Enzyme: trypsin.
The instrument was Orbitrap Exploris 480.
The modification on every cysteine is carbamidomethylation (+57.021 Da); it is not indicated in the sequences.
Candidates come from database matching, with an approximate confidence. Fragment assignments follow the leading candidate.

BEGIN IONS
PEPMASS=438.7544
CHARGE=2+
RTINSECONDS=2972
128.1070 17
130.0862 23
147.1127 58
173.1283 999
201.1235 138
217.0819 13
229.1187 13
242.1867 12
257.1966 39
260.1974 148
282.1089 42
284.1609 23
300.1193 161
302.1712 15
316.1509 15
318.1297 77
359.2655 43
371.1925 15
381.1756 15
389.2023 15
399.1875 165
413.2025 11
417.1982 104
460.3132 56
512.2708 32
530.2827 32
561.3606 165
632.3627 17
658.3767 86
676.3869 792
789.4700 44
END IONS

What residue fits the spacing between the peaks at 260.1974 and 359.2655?
Gap of 99.0681 observed, consistent with residue mass 99.0684 for valine (V).

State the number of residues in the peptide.
A total of 8 residues.

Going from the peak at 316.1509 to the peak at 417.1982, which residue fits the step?
Peak-to-peak difference 101.0473; matches threonine (T), residue mass 101.0477.

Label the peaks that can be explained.
147.1127 y(1), 260.1974 y(2), 359.2655 y(3), 460.3132 y(4), 561.3606 y(5), 676.3869 y(6), 789.4700 y(7), 201.1235 b(2), 316.1509 b(3), 417.1982 b(4), 130.0862 y(1)-NH3, 242.1867 y(2)-H2O, 658.3767 y(6)-H2O, 399.1875 b(4)-H2O, 173.1283 a(2), 389.2023 a(4), 217.0819 internal DT, 229.1187 internal LD, 284.1609 internal TTV-H2O, 300.1193 internal DTT-H2O, 302.1712 internal TTV, 318.1297 internal DTT

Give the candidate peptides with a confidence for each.
SLDTTVLK (very strong, 99%)

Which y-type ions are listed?
y1, y2, y3, y4, y5, y6 and y7.

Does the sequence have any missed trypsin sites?
No missed cleavages.

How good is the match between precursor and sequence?
m/z calculated: 438.7555. Resulting error: -2.5 ppm.